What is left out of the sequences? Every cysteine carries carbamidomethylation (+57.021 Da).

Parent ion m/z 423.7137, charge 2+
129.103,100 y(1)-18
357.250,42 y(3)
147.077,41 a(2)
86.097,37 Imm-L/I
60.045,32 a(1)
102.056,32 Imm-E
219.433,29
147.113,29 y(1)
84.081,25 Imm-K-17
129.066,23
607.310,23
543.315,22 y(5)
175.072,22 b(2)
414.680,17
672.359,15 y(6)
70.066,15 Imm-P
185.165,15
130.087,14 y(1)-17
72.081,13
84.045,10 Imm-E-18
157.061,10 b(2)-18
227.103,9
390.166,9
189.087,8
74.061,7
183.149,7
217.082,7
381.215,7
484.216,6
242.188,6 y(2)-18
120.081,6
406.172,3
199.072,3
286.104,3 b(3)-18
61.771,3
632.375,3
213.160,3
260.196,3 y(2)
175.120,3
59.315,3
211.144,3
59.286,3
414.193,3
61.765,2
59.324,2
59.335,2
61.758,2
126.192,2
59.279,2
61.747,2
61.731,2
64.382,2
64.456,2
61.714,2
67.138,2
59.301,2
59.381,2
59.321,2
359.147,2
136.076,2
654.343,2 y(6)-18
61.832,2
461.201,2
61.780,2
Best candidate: SSEGEPLK
ID confidence: very strong, 99%
Error: -0.3 ppm; Cleavages seen: 5 of 7; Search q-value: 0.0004; Observed mass: 845.413 Da; Stretches of unproven order: G4-E5

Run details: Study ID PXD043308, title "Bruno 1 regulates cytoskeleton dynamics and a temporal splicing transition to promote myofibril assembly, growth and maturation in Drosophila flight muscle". Organism: Drosophila melanogaster. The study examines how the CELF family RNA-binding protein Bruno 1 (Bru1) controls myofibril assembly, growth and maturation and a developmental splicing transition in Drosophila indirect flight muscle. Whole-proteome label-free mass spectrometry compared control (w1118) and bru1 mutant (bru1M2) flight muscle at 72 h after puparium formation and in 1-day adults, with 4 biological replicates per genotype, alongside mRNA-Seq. The peptides come from proteins digested with trypsin. Setup: Q Exactive HF, HCD.